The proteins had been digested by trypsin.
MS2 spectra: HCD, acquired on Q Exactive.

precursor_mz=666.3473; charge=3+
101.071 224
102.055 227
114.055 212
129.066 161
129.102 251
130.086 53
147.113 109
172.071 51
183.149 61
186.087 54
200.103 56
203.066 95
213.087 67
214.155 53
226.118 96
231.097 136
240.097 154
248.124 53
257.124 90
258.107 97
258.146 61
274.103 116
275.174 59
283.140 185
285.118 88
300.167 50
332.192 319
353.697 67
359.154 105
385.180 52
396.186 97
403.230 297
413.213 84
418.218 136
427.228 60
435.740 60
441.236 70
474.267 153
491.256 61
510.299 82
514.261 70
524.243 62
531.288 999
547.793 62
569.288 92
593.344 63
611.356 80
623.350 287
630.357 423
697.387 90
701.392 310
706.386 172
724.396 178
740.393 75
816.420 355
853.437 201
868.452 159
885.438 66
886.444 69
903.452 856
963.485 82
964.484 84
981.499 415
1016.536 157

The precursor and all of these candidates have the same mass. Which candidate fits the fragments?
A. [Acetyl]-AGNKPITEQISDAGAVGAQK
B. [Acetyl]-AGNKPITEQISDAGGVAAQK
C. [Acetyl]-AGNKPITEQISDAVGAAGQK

C, namely [Acetyl]-AGNKPITEQISDAVGAAGQK. Per candidate, the matched b and y ions number 18 for A, 17 for B and 21 for C.

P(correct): 0.99
Fragment ions:
| m/z | ion |
|---|---|
| 147.11 | y1 |
| 275.17 | y2 |
| 332.19 | y3 |
| 403.23 | y4 |
| 474.27 | y5 |
| 531.29 | y6 |
| 630.36 | y7 |
| 701.39 | y8 |
| 816.42 | y9 |
| 903.45 | y10 |
| 1016.54 | y11 |
| 114.06 | b1 |
| 285.12 | b3 |
| 413.21 | b4 |
| 623.35 | b6 |
| 724.40 | b7 |
| 853.44 | b8 |
| 427.23 | b8++ |
| 981.50 | b9 |
| 491.26 | b9++ |
| 547.79 | b10++ |
| 129.10 | y1-H2O |
| 130.09 | y1-NH3 |
| 258.15 | y2-NH3 |
| 514.26 | y6-NH3 |
| 885.44 | y10-H2O |
| 396.19 | b4-NH3 |
| 706.39 | b7-H2O |
| 353.70 | b7-H2O++ |
| 418.22 | b8-H2O++ |
| 963.49 | b9-H2O |
| 257.12 | a3 |
| 129.07 | int. GA |
| 172.07 | int. GN |
| 186.09 | int. GQ |
| 200.10 | int. GAA |
| 203.07 | int. SD |
| 213.09 | int. TE-H2O |
| 231.10 | int. TE |
| 240.10 | int. EQ-H2O |
| 258.11 | int. EQ |
| 274.10 | int. SDA |
| 300.17 | int. GNK |
| 359.15 | int. TEQ |
| 441.24 | int. PITE |
| 569.29 | int. PITEQ |
| 101.07 | immonium Q |
| 102.06 | immonium E |
| 886.44 | y10-H2O isotope |
| 964.48 | b9-H2O isotope |